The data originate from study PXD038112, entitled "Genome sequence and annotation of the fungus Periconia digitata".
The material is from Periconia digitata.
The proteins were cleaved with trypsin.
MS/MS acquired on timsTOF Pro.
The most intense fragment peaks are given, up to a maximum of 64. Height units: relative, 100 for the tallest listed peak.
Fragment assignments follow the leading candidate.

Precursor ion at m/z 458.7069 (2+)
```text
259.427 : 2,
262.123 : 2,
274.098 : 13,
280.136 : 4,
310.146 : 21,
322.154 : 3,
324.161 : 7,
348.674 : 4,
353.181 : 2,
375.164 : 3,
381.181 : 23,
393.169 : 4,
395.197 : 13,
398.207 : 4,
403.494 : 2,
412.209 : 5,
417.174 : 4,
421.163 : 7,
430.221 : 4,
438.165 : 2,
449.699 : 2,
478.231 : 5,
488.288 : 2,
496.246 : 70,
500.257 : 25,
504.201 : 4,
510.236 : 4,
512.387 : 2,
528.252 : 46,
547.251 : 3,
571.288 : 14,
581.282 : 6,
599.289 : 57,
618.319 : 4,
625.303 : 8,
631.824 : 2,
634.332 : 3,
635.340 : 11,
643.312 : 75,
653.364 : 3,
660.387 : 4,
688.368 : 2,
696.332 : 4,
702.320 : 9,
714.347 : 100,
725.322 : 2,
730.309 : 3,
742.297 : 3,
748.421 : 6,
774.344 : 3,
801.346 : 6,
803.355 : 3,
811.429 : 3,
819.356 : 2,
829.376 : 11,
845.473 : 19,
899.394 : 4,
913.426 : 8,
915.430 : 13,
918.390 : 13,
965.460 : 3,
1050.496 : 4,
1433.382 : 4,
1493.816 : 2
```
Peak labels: 274.098 [b3+], 280.136 [internal-AHA], 310.146 [internal-TAH], 322.154 [y6++], 324.161 [y3+], 348.674 [y7-H2O++], 381.181 [internal-TAHA], 393.169 [a4+], 395.197 [y4+], 421.163 [b4+], 449.699 [precursor-H2O++], 478.231 [y5-H2O+], 496.246 [y5+], 504.201 [b5-H2O+], 625.303 [y6-H2O+], 643.312 [y6+], 696.332 [y7-H2O+], 714.347 [y7+], 730.309 [b7+], 801.346 [b8+], 829.376 [y8+]
Top hit: SDAFTAHAP
Match confidence: 0.99
Molecular formula: C40H57N11O14
Calculated monoisotopic mass: 915.4086 Da
Error: -10.2 ppm
Explained intensity: 55%
Backbone bonds with an ion: 8 of 8
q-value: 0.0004
Protein match: Cyanide hydratase (PDIGIT_LOCUS6106, A0A9W4UBP4)
Protein positions: 360-368
Measured neutral mass: 915.399 Da
Cleavage: one end was not made by the enzyme
Residues the ladder does not order: none